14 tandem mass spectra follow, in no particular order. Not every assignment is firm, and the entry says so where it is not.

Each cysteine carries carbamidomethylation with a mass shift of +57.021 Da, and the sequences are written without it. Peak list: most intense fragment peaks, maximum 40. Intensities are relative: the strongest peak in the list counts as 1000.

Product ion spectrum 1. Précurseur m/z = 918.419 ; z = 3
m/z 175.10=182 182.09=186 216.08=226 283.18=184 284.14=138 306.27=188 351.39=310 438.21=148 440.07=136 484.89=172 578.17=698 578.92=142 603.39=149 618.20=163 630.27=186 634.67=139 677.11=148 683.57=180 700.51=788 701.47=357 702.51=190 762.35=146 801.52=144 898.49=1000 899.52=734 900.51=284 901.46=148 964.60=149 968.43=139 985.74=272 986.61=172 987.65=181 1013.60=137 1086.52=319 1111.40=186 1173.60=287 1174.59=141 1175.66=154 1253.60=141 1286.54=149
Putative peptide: S[+79.9663]SSGSLEGPPSWSQLSTSPTPGSAAAAR
ID confidence: 30%
Alternative assignments: SSSGS[+79.9663]LEGPPSWSQLSTSPTPGSAAAAR [20%]; SS[+79.9663]SGSLEGPPSWSQLSTSPTPGSAAAAR [15%]; SSS[+79.9663]GSLEGPPSWSQLSTSPTPGSAAAAR [15%]
From protein: Serine/threonine-protein kinase tousled-like 1 (TLK1, Q9UKI8)
Fragment matches (best match): 175.10: y1; 603.39: y7; 630.27: b7-H3PO4; 700.51: y8; 701.47: y8 isotope; 801.52: y9; 898.49: y10; 899.52: y10 isotope; 1013.60: y21 2+; 1086.52: y12; 1173.60: y13; 1174.59: y13 isotope

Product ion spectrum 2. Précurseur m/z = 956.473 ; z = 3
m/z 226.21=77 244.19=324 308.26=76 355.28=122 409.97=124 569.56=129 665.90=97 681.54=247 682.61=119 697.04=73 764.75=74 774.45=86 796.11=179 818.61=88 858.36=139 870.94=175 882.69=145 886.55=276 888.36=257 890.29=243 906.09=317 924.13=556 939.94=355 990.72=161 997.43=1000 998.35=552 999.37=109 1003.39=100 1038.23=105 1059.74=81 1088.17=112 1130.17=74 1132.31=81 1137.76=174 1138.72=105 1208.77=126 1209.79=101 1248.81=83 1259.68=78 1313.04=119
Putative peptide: TPSSSVRPNS[+79.9663]PSPTALAFGDHPIVQPK
ID confidence: 40%
Alternative assignments: T[+79.9663]PSSSVRPNSPSPTALAFGDHPIVQPK [15%]; TPSSSVRPNSPS[+79.9663]PTALAFGDHPIVQPK [10%]; TPS[+79.9663]SSVRPNSPSPTALAFGDHPIVQPK [10%]
Fragment matches (best match): 226.21: y2-H2O; 244.19: y2; 355.28: b4-H2O or y3-NH3; 409.97: y7 2+; 569.56: y10 2+; 681.54: y6; 682.61: y6 isotope; 697.04: y13 2+; 796.11: y15 2+; 818.61: y7; 888.36: y17 2+; 924.13: precursor-H3PO4 3+; 939.94: b18 2+; 990.72: y9; 1137.76: y10; 1138.72: y10 isotope; 1208.77: y11; 1209.79: y11 isotope; 1259.68: b12-H2O; 1313.04: b25 2+

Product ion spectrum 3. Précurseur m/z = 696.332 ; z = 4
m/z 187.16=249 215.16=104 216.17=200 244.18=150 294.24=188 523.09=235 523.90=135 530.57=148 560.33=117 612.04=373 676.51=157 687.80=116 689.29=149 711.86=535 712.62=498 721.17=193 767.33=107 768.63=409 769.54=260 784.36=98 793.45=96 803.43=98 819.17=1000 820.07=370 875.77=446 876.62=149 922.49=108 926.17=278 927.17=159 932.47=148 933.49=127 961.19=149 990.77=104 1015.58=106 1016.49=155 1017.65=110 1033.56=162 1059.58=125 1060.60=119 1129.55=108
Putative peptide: SKTN[+0.9840]GAENETLTLAEYHEQEEIFK
ID confidence: 90%
Alternative assignments: n/a
Fragment matches: 216.17: b2; 294.24: y2; 530.57: y8 2+; 560.33: b6; 612.04: y9 2+; 676.51: y10 2+; 689.29: b7; 711.86: y11 2+; 768.63: y12 2+; 793.45: y6; 803.43: b8; 819.17: y13 2+; 875.77: y14 2+; 922.49: y7; 926.17: y15 2+; 932.47: b9; 990.77: y16 2+; 1015.58: b10-H2O; 1016.49: b10-NH3; 1017.65: b10-NH3 isotope; 1033.56: b10; 1059.58: y8; 1129.55: b11-NH3

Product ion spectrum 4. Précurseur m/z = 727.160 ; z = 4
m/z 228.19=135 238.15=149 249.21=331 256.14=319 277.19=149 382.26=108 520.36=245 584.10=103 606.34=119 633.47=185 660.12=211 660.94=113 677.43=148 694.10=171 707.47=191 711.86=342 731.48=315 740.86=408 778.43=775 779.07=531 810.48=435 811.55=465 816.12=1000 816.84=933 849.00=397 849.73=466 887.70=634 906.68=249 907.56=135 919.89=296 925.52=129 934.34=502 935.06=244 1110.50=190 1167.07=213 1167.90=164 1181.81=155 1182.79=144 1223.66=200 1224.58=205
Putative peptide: YLNEIKPPIIHYDLKPGNILLVNGTA
ID confidence: 40%
Alternative assignments: n/a
Fragment matches: 249.21: a2; 277.19: b2; 520.36: b4; 633.47: b5; 660.12: b11 2+; 778.43: b20 3+; 816.12: b21 3+; 849.00: b22 3+; 919.89: y17 2+ or b15 2+; 1110.50: b19 2+; 1167.07: b20 2+; 1181.81: b10; 1182.79: b10 isotope; 1223.66: b21 2+

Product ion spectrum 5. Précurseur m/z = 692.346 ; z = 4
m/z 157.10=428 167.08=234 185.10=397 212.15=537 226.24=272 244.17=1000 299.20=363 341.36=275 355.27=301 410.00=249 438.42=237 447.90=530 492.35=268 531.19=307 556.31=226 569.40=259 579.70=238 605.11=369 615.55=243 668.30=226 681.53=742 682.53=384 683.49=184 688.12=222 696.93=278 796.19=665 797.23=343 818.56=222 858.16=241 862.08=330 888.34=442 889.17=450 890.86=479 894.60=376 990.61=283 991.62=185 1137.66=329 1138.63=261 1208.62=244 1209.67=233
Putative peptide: PSS[+79.9663]SVRPNSPSPTALAFGDHPIVQPK
ID confidence: 30%
Alternative assignments: PSSSVRPNS[+79.9663]PSPTALAFGDHPIVQPK [30%]; PSSS[+79.9663]VRPNSPSPTALAFGDHPIVQPK [20%]; PS[+79.9663]SSVRPNSPSPTALAFGDHPIVQPK [5%]
From protein: Serine/threonine-protein kinase tousled-like 1 (TLK1, Q9UKI8)
Fragment matches (best match): 157.10: a2; 167.08: b2-H2O; 185.10: b2; 226.24: y2-H2O; 244.17: y2; 341.36: y6 2+; 355.27: y3-NH3; 410.00: y7 2+; 447.90: b9-H3PO4 2+; 531.19: y15 3+; 569.40: y10 2+; 605.11: y11 2+; 668.30: precursor-H3PO4 4+; 681.53: y6; 682.53: y6 isotope; 696.93: y13 2+; 796.19: y15 2+; 818.56: y7; 858.16: y25-H3PO4 3+; 888.34: y17 2+; 889.17: b17 2+; 890.86: y25 3+; 990.61: y9; 991.62: y9 isotope; 1137.66: y10; 1138.63: y10 isotope; 1208.62: y11; 1209.67: y11 isotope

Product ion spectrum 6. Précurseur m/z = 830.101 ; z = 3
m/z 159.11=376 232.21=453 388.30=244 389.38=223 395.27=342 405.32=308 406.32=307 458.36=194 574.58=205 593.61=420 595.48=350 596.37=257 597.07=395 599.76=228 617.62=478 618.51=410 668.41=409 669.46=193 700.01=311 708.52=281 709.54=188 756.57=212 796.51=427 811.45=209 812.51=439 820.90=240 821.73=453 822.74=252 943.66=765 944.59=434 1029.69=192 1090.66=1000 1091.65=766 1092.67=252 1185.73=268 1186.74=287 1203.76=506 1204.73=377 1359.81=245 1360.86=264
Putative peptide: ISNKVDVWSVGVIFFQCLYGR isolated at M+1
ID confidence: 99%
Alternative assignments: n/a
From protein: Serine/threonine-protein kinase tousled-like 1 (TLK1, Q9UKI8)
Fragment matches: 159.11: immonium W; 232.21: y2; 395.27: y3; 593.61: b11 2+; 668.41: y5; 669.46: y5 isotope; 756.57: b7; 796.51: y6; 943.66: y7; 944.59: y7 isotope; 1029.69: b9; 1090.66: y8; 1091.65: y8 isotope; 1185.73: b11; 1186.74: y9-NH3; 1203.76: y9; 1204.73: y9 isotope; 1359.81: y11

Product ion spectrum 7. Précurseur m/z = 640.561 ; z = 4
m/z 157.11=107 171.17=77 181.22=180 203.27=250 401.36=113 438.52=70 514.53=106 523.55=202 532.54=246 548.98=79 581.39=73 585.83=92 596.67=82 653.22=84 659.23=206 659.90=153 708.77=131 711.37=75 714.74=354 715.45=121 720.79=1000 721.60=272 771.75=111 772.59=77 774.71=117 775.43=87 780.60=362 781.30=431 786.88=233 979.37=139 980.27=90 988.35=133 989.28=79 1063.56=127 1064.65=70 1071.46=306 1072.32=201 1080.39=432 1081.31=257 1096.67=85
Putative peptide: SPQNSHSHSTPSSSVRPNSPSPTAL
ID confidence: 70%
Alternative assignments: n/a
Fragment matches: 157.11: a2 or b3 2+; 203.27: y2; 401.36: y4; 438.52: b8 2+; 514.53: b5; 532.54: b10 2+; 711.37: b14 2+; 720.79: b21 3+; 988.35: b19 2+; 1063.56: b10; 1064.65: b10 isotope; 1071.46: b21-H2O 2+ or b21-NH3 2+; 1080.39: b21 2+

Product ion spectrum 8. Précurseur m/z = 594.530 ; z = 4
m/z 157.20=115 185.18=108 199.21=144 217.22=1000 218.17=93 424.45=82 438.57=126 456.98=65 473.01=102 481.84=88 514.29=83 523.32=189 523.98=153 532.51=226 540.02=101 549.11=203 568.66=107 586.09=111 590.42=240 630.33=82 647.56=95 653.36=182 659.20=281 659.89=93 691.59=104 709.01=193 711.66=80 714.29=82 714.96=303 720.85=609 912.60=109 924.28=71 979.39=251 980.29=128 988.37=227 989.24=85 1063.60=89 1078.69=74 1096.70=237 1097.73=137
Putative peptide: SPQNSHSHSTPSSSVRPNSPSPT
ID confidence: 90%
Alternative assignments: n/a
From protein: Serine/threonine-protein kinase tousled-like 1 (TLK1, Q9UKI8)
Fragment matches: 157.20: a2 or b3 2+; 185.18: b2; 217.22: y2; 481.84: b9 2+; 514.29: b5; 532.51: b10 2+; 590.42: precursor-H2O 4+; 630.33: b18 3+; 691.59: b20 3+; 711.66: b14 2+; 988.37: b19 2+; 1063.60: b10

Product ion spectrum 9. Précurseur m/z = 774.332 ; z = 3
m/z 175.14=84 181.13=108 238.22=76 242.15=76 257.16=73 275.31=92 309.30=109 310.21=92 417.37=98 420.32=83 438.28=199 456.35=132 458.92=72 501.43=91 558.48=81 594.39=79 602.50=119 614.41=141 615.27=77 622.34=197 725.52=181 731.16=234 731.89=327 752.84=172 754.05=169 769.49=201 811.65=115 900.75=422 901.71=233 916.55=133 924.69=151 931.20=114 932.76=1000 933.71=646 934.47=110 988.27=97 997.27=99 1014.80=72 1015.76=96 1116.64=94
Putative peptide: AGPTEPM[+15.9949]DTSEATVCHSDLER isolated at M+2
ID confidence: 90%
Alternative assignments: n/a
From protein: Calcineurin-binding protein cabin-1 (CABIN1, Q9Y6J0)
Fragment matches: 175.14: y1; 309.30: b4-H2O; 417.37: y3; 438.28: b5-H2O; 456.35: b5; 594.39: y10 2+; 602.50: b12 2+; 622.34: y16 3+; 731.16: y19 3+; 752.84: y13 2+; 916.55: y7 or b9; 932.76: y16 2+; 988.27: y17-H2O 2+; 997.27: y17 2+; 1015.76: y8; 1116.64: y9

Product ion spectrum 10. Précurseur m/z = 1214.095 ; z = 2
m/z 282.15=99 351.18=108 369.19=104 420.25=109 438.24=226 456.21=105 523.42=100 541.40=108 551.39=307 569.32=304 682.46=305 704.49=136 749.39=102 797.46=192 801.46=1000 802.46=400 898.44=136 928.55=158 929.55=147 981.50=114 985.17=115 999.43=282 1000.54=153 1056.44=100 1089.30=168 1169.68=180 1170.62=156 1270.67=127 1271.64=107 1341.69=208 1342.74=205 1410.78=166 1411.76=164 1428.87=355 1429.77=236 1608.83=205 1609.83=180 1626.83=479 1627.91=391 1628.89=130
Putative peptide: SNSSGNLHMAGLTASPTPPSSSIIT
ID confidence: 90%
Alternative assignments: n/a
From protein: Serine/threonine-protein kinase tousled-like 1 (TLK1, Q9UKI8)
Fragment matches: 704.49: y7; 797.46: b8; 801.46: y8; 802.46: y8 isotope; 928.55: b9; 981.50: b10-H2O; 999.43: b10; 1000.54: b10 isotope; 1056.44: b11; 1169.68: b12; 1170.62: b12 isotope; 1270.67: b13; 1271.64: b13 isotope; 1341.69: b14; 1342.74: b14 isotope; 1410.78: b15-H2O; 1428.87: y15; 1429.77: y15 isotope; 1608.83: b17-H2O; 1626.83: b17; 1627.91: b17 isotope

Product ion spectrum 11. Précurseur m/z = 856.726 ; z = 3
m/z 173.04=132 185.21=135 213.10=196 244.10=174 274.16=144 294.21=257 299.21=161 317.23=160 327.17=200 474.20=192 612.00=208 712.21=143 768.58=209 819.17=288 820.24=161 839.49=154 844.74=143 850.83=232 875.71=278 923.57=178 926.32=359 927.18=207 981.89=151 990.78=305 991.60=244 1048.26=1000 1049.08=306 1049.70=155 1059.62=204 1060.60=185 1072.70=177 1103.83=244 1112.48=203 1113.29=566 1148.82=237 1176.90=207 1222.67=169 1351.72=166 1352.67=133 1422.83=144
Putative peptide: TN[+0.9840]GAENETLTLAEYHEQ[+0.9840]EEIFK
ID confidence: 60%
Alternative assignments: TN[+0.9840]GAEN[+0.9840]ETLTLAEYHEQEEIFK [40%]
Fragment matches (best match): 274.16: b3; 294.21: y2; 317.23: a4; 327.17: b4-H2O; 474.20: b5; 712.21: y11 2+; 850.83: precursor-H2O 3+; 923.57: y7; 926.32: y15 2+; 990.78: y16 2+; 1048.26: y17 2+; 1072.70: b19-H2O 2+; 1112.48: y18 2+; 1176.90: y20 2+

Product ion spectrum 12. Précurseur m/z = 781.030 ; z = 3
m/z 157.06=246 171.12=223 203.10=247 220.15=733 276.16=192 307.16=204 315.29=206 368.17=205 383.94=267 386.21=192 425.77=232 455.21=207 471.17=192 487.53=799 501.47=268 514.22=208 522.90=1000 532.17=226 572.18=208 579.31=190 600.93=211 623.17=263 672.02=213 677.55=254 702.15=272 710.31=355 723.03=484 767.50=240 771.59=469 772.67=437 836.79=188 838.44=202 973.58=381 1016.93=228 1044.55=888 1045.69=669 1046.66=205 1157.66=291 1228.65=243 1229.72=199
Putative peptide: KSVSTSSPAGAAIASTSGASNN[+0.9840]SSSN
ID confidence: 55%
Alternative assignments: KSVSTSSPAGAAIASTSGASN[+0.9840]NSSSN [35%]
From protein: Serine/threonine-protein kinase tousled-like 2 (TLK2, Q86UE8)
Fragment matches (best match): 203.10: y2-NH3; 220.15: y2; 307.16: y3; 315.29: b3; 487.53: b11 2+; 522.90: b12 2+; 579.31: b13 2+; 623.17: y6; 710.31: y7; 838.44: y9; 973.58: b11; 1044.55: b12; 1045.69: b12 isotope; 1157.66: b13; 1228.65: b14; 1229.72: b14 isotope

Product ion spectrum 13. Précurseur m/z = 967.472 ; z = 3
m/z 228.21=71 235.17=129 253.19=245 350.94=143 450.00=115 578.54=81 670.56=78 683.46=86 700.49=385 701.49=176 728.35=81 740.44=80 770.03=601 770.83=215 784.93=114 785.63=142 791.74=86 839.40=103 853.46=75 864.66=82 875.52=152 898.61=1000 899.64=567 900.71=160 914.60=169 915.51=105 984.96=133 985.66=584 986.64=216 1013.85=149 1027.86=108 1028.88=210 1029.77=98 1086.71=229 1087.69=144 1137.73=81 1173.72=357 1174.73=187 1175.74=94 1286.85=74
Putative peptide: VQSSSGSLEGPPSWSQLSTSPTPGSAAAAR
ID confidence: 90%
Alternative assignments: n/a
From protein: Serine/threonine-protein kinase tousled-like 1 (TLK1, Q9UKI8)
Fragment matches: 228.21: b2; 350.94: y8 2+; 450.00: y10 2+; 683.46: y8-NH3; 700.49: y8; 701.49: y8 isotope; 864.66: b17 2+; 875.52: b9; 898.61: y10; 899.64: y10 isotope; 914.60: b10-H2O; 984.96: y20 2+; 985.66: y11; 986.64: y11 isotope; 1013.85: y21 2+; 1086.71: y12; 1087.69: y12 isotope; 1173.72: y13; 1174.73: y13 isotope; 1286.85: y14

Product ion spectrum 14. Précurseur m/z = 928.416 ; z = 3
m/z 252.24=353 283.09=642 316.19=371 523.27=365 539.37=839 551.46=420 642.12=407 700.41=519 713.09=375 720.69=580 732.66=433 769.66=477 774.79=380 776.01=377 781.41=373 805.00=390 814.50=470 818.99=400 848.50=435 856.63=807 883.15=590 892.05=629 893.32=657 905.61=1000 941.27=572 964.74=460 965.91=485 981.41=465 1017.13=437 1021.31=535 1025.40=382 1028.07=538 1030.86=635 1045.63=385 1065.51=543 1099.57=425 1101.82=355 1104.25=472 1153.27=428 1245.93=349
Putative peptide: ISDYFEFAGGSAPGTS[+79.9663]PGRS[+79.9663]VPPVAR isolated at M+1
ID confidence: 50%
Alternative assignments: ISDYFEFAGGSAPGT[+79.9663]S[+79.9663]PGRSVPPVAR isolated at M+1 [35%]
From protein: Serine/threonine-protein kinase tousled-like 2 (TLK2, Q86UE8)
Fragment matches (best match): 316.19: b3; 539.37: y5; 700.41: b14 2+; 720.69: y13 2+ or y14-H3PO4 2+; 769.66: y14 2+; 805.00: y15 2+; 848.50: y16 2+; 883.15: b17 2+; 905.61: y18 2+; 941.27: y19 2+

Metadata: The sample material stems from Homo sapiens. The proteins had been digested by trypsin. The instrument was Orbitrap Fusion Lumos. Fragment m/z values are accurate only to about 0.5.